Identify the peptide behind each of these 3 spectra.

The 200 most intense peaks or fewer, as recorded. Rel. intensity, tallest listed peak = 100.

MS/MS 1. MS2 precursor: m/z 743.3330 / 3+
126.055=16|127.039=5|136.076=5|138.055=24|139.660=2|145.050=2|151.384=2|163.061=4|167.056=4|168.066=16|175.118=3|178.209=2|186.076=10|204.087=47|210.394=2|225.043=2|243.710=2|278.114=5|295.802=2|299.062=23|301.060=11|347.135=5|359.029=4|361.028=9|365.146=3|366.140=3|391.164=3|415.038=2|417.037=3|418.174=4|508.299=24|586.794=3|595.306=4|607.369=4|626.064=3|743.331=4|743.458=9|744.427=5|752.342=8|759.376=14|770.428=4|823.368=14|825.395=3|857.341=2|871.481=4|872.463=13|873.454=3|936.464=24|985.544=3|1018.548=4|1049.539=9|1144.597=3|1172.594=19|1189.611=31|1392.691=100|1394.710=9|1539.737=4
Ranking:
1. GNFTYVPVHR with an N-glycan of about 1038 Da, composition not settled | 90%
Peak labels: 136.076 = imm(Y); 138.055 = ox HexNAc fragment; 168.066 = ox HexNAc-2H2O; 175.118 = y1; 186.076 = ox HexNAc-H2O; 204.087 = ox HexNAc; 366.140 = ox HexHexNAc; 508.299 = y4; 595.306 = Y0++; 607.369 = y5; 743.331 = parent+++; 770.428 = y6; 871.481 = y7; 1018.548 = y8; 1189.611 = Y0; 1392.691 = Y1

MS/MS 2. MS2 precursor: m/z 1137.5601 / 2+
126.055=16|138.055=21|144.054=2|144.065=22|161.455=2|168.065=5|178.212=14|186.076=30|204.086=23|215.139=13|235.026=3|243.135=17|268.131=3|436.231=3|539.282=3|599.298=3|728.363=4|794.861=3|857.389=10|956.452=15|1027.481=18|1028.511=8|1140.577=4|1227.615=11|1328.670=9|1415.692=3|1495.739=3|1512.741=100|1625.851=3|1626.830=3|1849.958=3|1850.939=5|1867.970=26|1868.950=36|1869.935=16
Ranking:
1. EILPSTSIAVEEYTSTK and O-linked sugar of composition HexNAc2 (+406.159 Da), position not fixed by the fragments | 90%
Peak labels: 138.055 = ox HexNAc fragment; 144.065 = ox HexNAc fragment; 168.065 = ox HexNAc-2H2O; 186.076 = ox HexNAc-H2O; 204.086 = ox HexNAc; 215.139 = a2; 243.135 = b2; 599.298 = y5; 857.389 = y7; 956.452 = y8; 1027.481 = y9; 1140.577 = y10; 1227.615 = y11; 1328.670 = y12; 1415.692 = y13; 1495.739 = y14-NH3; 1512.741 = y14; 1625.851 = y15; 1867.970 = Y0

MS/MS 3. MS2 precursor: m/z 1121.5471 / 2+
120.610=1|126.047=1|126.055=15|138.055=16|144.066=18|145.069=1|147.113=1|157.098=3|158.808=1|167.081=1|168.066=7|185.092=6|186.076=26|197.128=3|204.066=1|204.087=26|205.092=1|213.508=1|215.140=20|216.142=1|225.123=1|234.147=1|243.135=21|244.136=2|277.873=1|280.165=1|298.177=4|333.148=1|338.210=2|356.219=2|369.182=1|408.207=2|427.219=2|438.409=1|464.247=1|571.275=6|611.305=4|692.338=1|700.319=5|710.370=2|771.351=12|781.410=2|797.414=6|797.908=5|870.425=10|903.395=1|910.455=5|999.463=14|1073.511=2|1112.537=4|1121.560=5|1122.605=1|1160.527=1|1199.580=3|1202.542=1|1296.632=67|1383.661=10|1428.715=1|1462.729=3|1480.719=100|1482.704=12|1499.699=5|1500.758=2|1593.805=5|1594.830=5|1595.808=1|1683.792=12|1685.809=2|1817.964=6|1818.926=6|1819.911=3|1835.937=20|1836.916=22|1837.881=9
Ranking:
1. EILPSPSIEVAEYSSSK, carrying O-linked sugar of composition HexNAc2 (+406.159 Da) at an undetermined site | 90%
Peak labels: 138.055 = ox HexNAc fragment; 144.066 = ox HexNAc fragment; 145.069 = ox HexNAc fragment 13C; 157.098 = internal PS-CO; 167.081 = internal PS-H2O; 168.066 = ox HexNAc-2H2O; 185.092 = internal PS; 186.076 = ox HexNAc-H2O; 204.087 = ox HexNAc; 205.092 = ox HexNAc 13C; 215.140 = a2; 216.142 = a2 13C; 225.123 = b2-H2O; 243.135 = b2; 244.136 = b2 13C; 280.165 = internal LPS-H2O; 298.177 = internal LPS; 338.210 = b3-H2O; 356.219 = b3; 408.207 = y4; 427.219 = internal PSIE; 571.275 = y5; 611.305 = internal PSPSIE; 692.338 = y13++; 700.319 = y6; 771.351 = y7; 797.414 = y15++; 870.425 = y8; 999.463 = y9; 1112.537 = y10; 1199.580 = y11; 1296.632 = y12; 1383.661 = y13; 1428.715 = b13; 1462.729 = y14-H2O; 1480.719 = y14; 1593.805 = y15; 1835.937 = Y0

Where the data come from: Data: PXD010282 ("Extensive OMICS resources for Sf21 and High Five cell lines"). The study's record names Spodoptera frugiperda and Trichoplusia ni. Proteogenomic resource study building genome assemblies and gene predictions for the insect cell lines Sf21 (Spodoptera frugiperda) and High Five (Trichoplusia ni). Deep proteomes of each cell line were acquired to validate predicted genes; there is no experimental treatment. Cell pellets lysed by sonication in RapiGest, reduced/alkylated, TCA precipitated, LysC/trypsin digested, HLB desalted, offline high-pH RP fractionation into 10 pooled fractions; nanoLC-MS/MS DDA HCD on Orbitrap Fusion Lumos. Sample conditions: strain: High Five; material: cells; extract: tryptic peptides, high pH reversed-phase prefractionated; method: MaxQuant Andromeda peak list, HCD FTMS. The protease used was trypsin. Peaks come from MaxQuant's processed lists, in which most multiply charged fragments are given as 1+.